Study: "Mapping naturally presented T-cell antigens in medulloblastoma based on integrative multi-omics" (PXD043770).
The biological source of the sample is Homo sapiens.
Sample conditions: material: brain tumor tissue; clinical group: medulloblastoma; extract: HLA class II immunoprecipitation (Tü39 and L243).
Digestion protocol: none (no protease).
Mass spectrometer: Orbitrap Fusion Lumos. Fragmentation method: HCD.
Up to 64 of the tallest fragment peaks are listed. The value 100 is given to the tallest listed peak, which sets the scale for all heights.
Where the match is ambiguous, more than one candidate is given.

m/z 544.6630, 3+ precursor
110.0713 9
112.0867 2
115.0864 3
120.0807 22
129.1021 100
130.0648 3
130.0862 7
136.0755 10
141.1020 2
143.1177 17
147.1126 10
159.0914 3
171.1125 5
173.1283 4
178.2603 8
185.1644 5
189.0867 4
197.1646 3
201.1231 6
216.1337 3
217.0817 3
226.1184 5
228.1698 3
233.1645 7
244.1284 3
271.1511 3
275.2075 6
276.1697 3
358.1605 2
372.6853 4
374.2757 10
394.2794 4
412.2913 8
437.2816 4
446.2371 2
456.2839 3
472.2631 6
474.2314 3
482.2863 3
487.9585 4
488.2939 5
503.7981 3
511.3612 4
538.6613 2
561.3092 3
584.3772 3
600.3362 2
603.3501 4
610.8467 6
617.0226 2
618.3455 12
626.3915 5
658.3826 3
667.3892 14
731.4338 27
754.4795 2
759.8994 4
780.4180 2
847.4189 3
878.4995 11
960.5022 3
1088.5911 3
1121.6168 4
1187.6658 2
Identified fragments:
129.1021: y1-H2O
731.4338: y6
120.0807: immonium F
143.1177: a2
667.3892: y11 2+
618.3455: y5
878.4995: y7
147.1126: y1
374.2757: y3
412.2913: b4
130.0862: y1-NH3
275.2075: y2
610.8467: y10 2+
488.2939: y12 3+ iso1
171.1125: b2
626.3915: b6
487.9585: y12 3+
511.3612: b5
1121.6168: y9
394.2794: b4-H2O
503.7981: y8 2+
276.1697: int KF
228.1698: int VK
561.3092: y9 2+
456.2839: int KLVD
216.1337: int DK-CO
658.3826: y11-H2O 2+
244.1284: int DK
754.4795: b7
538.6613: precursor-H2O 3+
141.1020: b3-H2O 2+
600.3362: y5-H2O
358.1605: int LED
Sequence: GLKLVDKFLEDVKK
Probability correct: 0.99
Alternative assignments: none close
Modified residues: none
Theoretical neutral mass: 1630.9658 Da
Error: +0.8 ppm
Share of listed intensity explained: 72%
Bonds covered: 11 of 13
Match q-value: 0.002
Protein match: Alpha-1-antitrypsin (SERPINA1, P01009)
Measured neutral mass: 1630.967 Da